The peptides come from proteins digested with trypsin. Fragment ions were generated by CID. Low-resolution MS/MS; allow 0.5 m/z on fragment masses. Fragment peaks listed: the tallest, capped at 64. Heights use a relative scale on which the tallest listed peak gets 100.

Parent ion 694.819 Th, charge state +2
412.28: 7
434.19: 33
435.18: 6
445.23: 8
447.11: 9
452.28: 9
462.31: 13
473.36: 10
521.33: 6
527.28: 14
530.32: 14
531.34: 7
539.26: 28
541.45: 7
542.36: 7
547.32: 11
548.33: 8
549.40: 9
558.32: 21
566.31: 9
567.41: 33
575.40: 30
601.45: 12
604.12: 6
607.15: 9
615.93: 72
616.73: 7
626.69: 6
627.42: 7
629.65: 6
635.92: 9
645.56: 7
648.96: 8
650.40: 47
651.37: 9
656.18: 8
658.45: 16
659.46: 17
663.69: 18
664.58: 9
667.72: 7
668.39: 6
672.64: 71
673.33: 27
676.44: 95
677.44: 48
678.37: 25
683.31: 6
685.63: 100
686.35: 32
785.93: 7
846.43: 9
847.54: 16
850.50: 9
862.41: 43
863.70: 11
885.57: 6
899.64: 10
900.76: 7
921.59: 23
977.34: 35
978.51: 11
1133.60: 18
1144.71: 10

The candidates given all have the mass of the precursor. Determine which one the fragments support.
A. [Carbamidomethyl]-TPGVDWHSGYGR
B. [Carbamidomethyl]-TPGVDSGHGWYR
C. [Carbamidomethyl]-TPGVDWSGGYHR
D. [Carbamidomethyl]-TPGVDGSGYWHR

A, namely [Carbamidomethyl]-TPGVDWHSGYGR. Ion types: b and y; matched: 11 for A, 7 for B, 8 for C and 7 for D.

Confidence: probable, 85%
Annotation:
b4	412.28
y4-H2O	434.19
y4	452.28
y5-H2O	521.33
b5	527.28
y5	539.26
y10^2	567.41
y11^2	615.93
y6	676.44
y6 isotope	677.44
parent-H2O^2	685.63
b7	850.50
y7	862.41
y8	977.34
y8 isotope	978.51
y10	1133.60